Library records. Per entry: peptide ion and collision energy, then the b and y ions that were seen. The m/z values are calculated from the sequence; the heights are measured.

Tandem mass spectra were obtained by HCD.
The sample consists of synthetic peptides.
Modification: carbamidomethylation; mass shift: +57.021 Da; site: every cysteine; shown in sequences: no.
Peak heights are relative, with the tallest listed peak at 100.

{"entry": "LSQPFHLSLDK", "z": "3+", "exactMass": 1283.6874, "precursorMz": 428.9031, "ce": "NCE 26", "msms": [[147.113, 15, "y1"], [201.123, 18, "b2"], [262.140, 12, "y2"], [329.182, 1, "b3"], [356.703, 12, "y6 2+"], [375.224, 5, "y3"], [430.237, 9, "y7 2+"], [462.256, 19, "y4"], [478.764, 100, "y8 2+"], [542.793, 1, "y9 2+"], [569.798, 1, "b10 2+"], [575.340, 18, "y5"], [586.309, 27, "y10 2+"], [710.362, 2, "b6"], [712.399, 25, "y6"], [859.467, 12, "y7"], [910.478, 1, "b8"], [956.520, 72, "y8"]]}

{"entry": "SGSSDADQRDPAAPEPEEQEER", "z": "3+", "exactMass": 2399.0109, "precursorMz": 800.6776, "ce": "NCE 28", "msms": [[145.061, 4, "b2"], [175.119, 3, "y1"], [232.093, 4, "b3"], [304.162, 5, "y2"], [319.125, 2, "b4"], [433.204, 2, "y3"], [434.152, 4, "b5"], [458.704, 67, "y7 2+"], [505.189, 2, "b6"], [510.205, 7, "b10 2+"], [558.731, 8, "b11 2+"], [561.263, 5, "y4"], [571.752, 98, "y9 2+"], [594.250, 27, "b12 2+"], [607.270, 26, "y10 2+"], [620.216, 1, "b7"], [629.768, 31, "b13 2+"], [678.295, 4, "b14 2+"], [690.305, 9, "y5"], [691.315, 6, "y12 2+"], [742.816, 6, "b15 2+"], [819.348, 5, "y6"], [826.879, 4, "y14 2+"], [890.908, 8, "y15 2+"], [904.375, 3, "b9"], [916.401, 100, "y7"], [948.422, 9, "y16 2+"], [983.940, 10, "y17 2+"], [1019.402, 14, "b10"], [1041.454, 9, "y18 2+"], [1045.443, 12, "y8"], [1084.970, 7, "y19 2+"], [1113.457, 1, "b21 2+"], [1128.486, 3, "y20 2+"], [1142.496, 87, "y9"], [1187.492, 18, "b12"], [1213.533, 9, "y10"], [1258.529, 71, "b13"], [1284.570, 2, "y11"], [1381.623, 3, "y12"], [1484.625, 6, "b15"]]}

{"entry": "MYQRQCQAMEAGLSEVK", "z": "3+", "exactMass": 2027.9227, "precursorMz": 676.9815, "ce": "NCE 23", "msms": [[147.113, 20, "y1"], [295.111, 23, "b2"], [434.184, 6, "b6 2+"], [462.256, 19, "y4"], [482.244, 16, "y9 2+"], [498.213, 38, "b7 2+"], [533.732, 100, "b8 2+"], [575.340, 5, "y5"], [599.252, 40, "b9 2+"], [632.361, 71, "y6"], [663.773, 43, "b10 2+"], [699.292, 31, "b11 2+"], [703.398, 73, "y7"], [707.329, 9, "b5"], [727.802, 8, "b12 2+"], [803.887, 19, "y14 2+"], [832.441, 95, "y8"], [867.360, 7, "b6"], [867.917, 81, "y15 2+"], [949.448, 44, "y16 2+"], [963.482, 69, "y9"], [995.419, 6, "b7"], [1034.519, 35, "y10"], [1066.456, 22, "b8"]]}

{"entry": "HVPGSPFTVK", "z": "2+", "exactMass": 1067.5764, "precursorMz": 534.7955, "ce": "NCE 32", "msms": [[147.113, 3, "y1"], [237.135, 100, "b2"], [246.181, 2, "y2"], [288.150, 1, "b6 2+"], [334.187, 1, "b3"], [347.229, 3, "y3"], [361.685, 1, "b7 2+"], [391.209, 1, "b4"], [412.208, 1, "b8 2+"], [416.732, 4, "y8 2+"], [466.266, 1, "y9 2+"], [478.241, 1, "b5"], [494.297, 1, "y4"], [591.350, 9, "y5"], [678.382, 2, "y6"], [722.362, 1, "b7"], [735.404, 2, "y7"], [823.410, 1, "b8"], [832.456, 87, "y8"], [922.478, 1, "b9"], [931.525, 2, "y9"]]}

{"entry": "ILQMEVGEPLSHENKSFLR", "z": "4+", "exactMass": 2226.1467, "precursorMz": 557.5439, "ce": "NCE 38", "msms": [[175.119, 26, "y1"], [227.175, 27, "b2"], [288.203, 6, "y2"], [355.234, 22, "b3"], [382.724, 2, "y6 2+"], [435.271, 7, "y3"], [443.242, 14, "y11 3+"], [447.246, 2, "y7 2+"], [486.274, 4, "b4"], [515.775, 32, "y8 2+"], [522.303, 24, "y4"], [559.291, 49, "y9 2+"], [581.300, 2, "y15 3+"], [615.317, 10, "b5"], [615.833, 23, "y10 2+"], [650.398, 9, "y5"], [664.359, 100, "y11 2+"], [728.881, 2, "y12 2+"], [757.392, 29, "y13 2+"], [764.441, 26, "y6"], [771.407, 4, "b7"], [806.926, 10, "y14 2+"], [871.447, 5, "y15 2+"], [893.484, 27, "y7"], [1030.543, 11, "y8"], [1117.575, 20, "y9"], [1230.659, 4, "y10"], [1327.712, 8, "y11"]]}

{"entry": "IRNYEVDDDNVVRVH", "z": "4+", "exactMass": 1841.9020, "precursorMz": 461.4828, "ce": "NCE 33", "msms": [[156.077, 67, "y1"], [255.145, 14, "y2"], [255.661, 2, "y4 2+"], [270.192, 11, "b2"], [274.153, 3, "b4 2+"], [305.195, 3, "y5 2+"], [338.674, 13, "b5 2+"], [362.217, 10, "y6 2+"], [384.235, 47, "b3"], [389.863, 1, "y10 3+"], [411.246, 42, "y3"], [419.730, 14, "y7 2+"], [477.244, 20, "y8 2+"], [510.315, 87, "y4"], [530.262, 3, "b13 3+"], [534.757, 51, "y9 2+"], [547.299, 73, "b4"], [584.291, 20, "y10 2+"], [609.383, 25, "y5"], [676.341, 100, "b5"], [723.426, 19, "y6"], [775.410, 3, "b6"], [838.453, 12, "y7"], [953.480, 9, "y8"], [1068.507, 9, "y9"]]}

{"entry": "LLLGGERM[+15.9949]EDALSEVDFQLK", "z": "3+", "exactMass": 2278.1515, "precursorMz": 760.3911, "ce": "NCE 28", "msms": [[147.113, 19, "y1"], [227.175, 77, "b2"], [260.197, 16, "y2"], [340.259, 12, "b3"], [535.324, 25, "y4"], [601.298, 28, "b11 2+"], [650.351, 26, "y5"], [749.419, 42, "y6"], [878.462, 33, "y7"], [941.946, 16, "y16 2+"], [965.494, 64, "y8"], [970.457, 81, "y17 2+"], [1026.999, 100, "y18 2+"], [1201.588, 31, "b11"]]}

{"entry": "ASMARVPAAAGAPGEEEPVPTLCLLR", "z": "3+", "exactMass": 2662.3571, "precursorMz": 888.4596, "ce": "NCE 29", "msms": [[159.076, 2, "b2"], [175.119, 7, "y1"], [288.203, 3, "y2"], [401.287, 3, "y3"], [428.229, 5, "b9 2+"], [436.755, 22, "y7 2+"], [463.747, 6, "b10 2+"], [492.258, 20, "b11 2+"], [517.255, 4, "b5"], [527.777, 6, "b12 2+"], [534.815, 4, "y9 2+"], [561.318, 4, "y4"], [616.324, 13, "b6"], [674.402, 5, "y5"], [733.856, 3, "b16 2+"], [775.449, 6, "y6"], [784.413, 6, "b8"], [798.378, 5, "b17 2+"], [805.416, 39, "y14 2+"], [840.935, 2, "y15 2+"], [855.451, 11, "b9"], [872.502, 72, "y7"], [896.438, 3, "b19 2+"], [926.488, 12, "b10"], [971.571, 4, "y8"], [983.509, 15, "b11"], [1054.546, 100, "b12"], [1068.623, 87, "y9"], [1188.588, 3, "b24 2+"], [1197.666, 11, "y10"], [1208.620, 3, "b14"], [1326.709, 11, "y11"], [1337.663, 5, "b15"], [1512.773, 5, "y13"], [1595.748, 10, "b17"], [1609.825, 11, "y14"]]}

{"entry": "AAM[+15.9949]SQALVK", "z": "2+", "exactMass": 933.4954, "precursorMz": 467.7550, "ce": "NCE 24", "msms": [[143.081, 42, "b2"], [147.113, 64, "y1"], [246.181, 22, "y2"], [290.117, 21, "b3"], [359.265, 13, "y3"], [396.718, 97, "y7 2+"], [432.236, 83, "y8 2+"], [558.361, 15, "y5"], [645.393, 100, "y6"], [689.329, 15, "b7"], [792.428, 62, "y7"]]}

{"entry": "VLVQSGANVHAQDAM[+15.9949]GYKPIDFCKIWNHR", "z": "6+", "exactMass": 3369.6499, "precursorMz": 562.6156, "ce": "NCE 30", "msms": [[175.119, 14, "y1"], [213.160, 100, "b2"], [312.178, 24, "y2"], [312.228, 10, "b3"], [363.196, 8, "y5 2+"], [387.531, 4, "y8 3+"], [426.221, 11, "y3"], [427.243, 14, "y6 2+"], [495.919, 5, "y11 3+"], [503.277, 6, "b10 2+"], [507.259, 8, "y7 2+"], [538.617, 3, "y12 3+"], [580.793, 24, "y8 2+"], [611.979, 13, "y14 3+"], [612.300, 49, "y4"], [629.312, 11, "b18 3+"], [638.306, 11, "y9 2+"], [660.339, 6, "b13 2+"], [660.991, 17, "y15 3+"], [661.663, 11, "b19 3+"], [684.670, 5, "y16 3+"], [694.848, 5, "y10 2+"], [725.384, 21, "y5"], [743.375, 39, "y11 2+"], [789.377, 7, "y19 3+"], [807.422, 7, "y12 2+"], [835.063, 6, "y20 3+"], [853.479, 4, "y6"]]}

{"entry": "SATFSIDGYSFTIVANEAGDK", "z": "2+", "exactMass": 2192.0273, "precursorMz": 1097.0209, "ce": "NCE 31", "msms": [[147.113, 13, "y1"], [159.076, 14, "b2"], [260.124, 39, "b3"], [262.140, 8, "y2"], [319.161, 26, "y3"], [390.198, 46, "y4"], [407.193, 8, "b4"], [494.225, 15, "b5"], [519.241, 24, "y5"], [633.284, 51, "y6"], [704.321, 100, "y7"], [803.389, 79, "y8"], [916.473, 28, "y9"], [1017.521, 42, "y10"], [1164.589, 23, "y11"], [1251.622, 52, "y12"], [1414.685, 14, "y13"], [1471.706, 21, "y14"], [1586.733, 23, "y15"]]}

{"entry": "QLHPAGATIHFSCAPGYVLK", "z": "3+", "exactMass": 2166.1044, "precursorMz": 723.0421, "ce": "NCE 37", "msms": [[147.113, 100, "y1"], [242.150, 7, "b2"], [260.197, 54, "y2"], [359.265, 22, "y3"], [379.209, 95, "b3"], [639.819, 10, "y11 2+"], [675.357, 6, "b7"], [676.403, 79, "y6"], [746.362, 18, "b14 2+"], [776.405, 9, "b8"], [823.399, 10, "b16 2+"], [894.959, 18, "y17 2+"], [907.471, 20, "y8"], [994.503, 46, "y9"], [1141.571, 36, "y10"], [1278.630, 22, "y11"]]}

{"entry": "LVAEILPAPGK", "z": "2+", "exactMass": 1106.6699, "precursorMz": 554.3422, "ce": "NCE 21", "msms": [[147.113, 23, "y1"], [213.160, 75, "b2"], [284.197, 18, "b3"], [301.187, 24, "y3"], [413.239, 25, "b4"], [448.266, 13, "y9 2+"], [469.277, 53, "y5"], [526.324, 20, "b5"], [582.361, 30, "y6"], [639.408, 17, "b6"], [695.445, 29, "y7"], [824.488, 15, "y8"], [895.525, 100, "y9"]]}

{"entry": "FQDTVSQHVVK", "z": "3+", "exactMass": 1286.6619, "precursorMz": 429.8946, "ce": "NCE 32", "msms": [[147.113, 50, "y1"], [173.128, 27, "y3 2+"], [241.658, 4, "y4 2+"], [246.181, 26, "y2"], [276.134, 24, "b2"], [345.250, 16, "y3"], [349.203, 17, "y6 2+"], [391.161, 7, "b3"], [398.737, 14, "y7 2+"], [449.261, 4, "y8 2+"], [482.309, 30, "y4"], [492.209, 4, "b4"], [506.775, 8, "y9 2+"], [570.804, 1, "y10 2+"], [591.277, 1, "b5"], [610.367, 11, "y5"], [697.399, 100, "y6"], [796.468, 24, "y7"], [897.515, 7, "y8"], [1012.542, 2, "y9"]]}